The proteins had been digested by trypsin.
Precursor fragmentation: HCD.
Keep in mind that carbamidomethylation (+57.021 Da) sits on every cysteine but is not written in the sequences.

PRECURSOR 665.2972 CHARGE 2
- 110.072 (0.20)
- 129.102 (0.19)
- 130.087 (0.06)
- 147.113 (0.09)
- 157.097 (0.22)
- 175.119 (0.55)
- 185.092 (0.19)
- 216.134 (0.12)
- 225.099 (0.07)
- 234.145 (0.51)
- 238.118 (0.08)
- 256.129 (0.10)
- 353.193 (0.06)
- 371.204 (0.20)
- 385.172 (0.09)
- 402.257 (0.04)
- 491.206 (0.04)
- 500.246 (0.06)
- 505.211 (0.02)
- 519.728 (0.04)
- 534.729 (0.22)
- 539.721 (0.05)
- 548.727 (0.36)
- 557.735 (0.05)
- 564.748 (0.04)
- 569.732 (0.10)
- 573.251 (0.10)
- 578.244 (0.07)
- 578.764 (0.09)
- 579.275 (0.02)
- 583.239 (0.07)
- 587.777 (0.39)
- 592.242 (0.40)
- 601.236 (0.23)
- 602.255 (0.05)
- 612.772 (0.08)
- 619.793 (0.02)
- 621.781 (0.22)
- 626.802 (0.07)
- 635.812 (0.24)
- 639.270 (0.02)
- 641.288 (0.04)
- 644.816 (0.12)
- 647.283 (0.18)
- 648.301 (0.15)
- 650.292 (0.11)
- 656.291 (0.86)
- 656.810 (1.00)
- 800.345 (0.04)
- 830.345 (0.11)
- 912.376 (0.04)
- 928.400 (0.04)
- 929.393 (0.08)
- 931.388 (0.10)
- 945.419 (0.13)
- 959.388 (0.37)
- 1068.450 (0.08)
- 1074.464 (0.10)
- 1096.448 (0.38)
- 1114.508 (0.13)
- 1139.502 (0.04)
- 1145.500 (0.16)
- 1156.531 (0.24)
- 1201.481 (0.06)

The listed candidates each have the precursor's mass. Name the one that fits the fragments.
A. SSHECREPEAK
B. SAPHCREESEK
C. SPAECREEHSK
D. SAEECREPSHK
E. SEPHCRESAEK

Choose C, SPAECREEHSK. b and y ions matched in the spectrum: 3 for A, 5 for B, 17 for C, 5 for D and 3 for E.

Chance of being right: 99%
What each peak is: 147.113 -> y(1) | 234.145 -> y(2) | 371.204 -> y(3) | 500.246 -> y(4) | 945.419 -> y(7) | 1074.464 -> y(8) | 1145.500 -> y(9) | 573.251 -> y(9)²⁺ | 621.781 -> y(10)²⁺ | 185.092 -> b(2) | 256.129 -> b(3) | 385.172 -> b(4) | 830.345 -> b(7) | 959.388 -> b(8) | 1096.448 -> b(9) | 548.727 -> b(9)²⁺ | 592.242 -> b(10)²⁺ | 129.102 -> y(1)-H2O | 130.087 -> y(1)-NH3 | 216.134 -> y(2)-H2O | 353.193 -> y(3)-H2O | 928.400 -> y(7)-NH3 | 612.772 -> y(10)-H2O²⁺ | 238.118 -> b(3)-H2O | 539.721 -> b(9)-H2O²⁺ | 583.239 -> b(10)-H2O²⁺ | 157.097 -> a(2) | 931.388 -> a(8) | 1068.450 -> a(9) | 656.291 -> precursor-H2O²⁺ | 225.099 -> internal HS | 110.072 -> imm(H)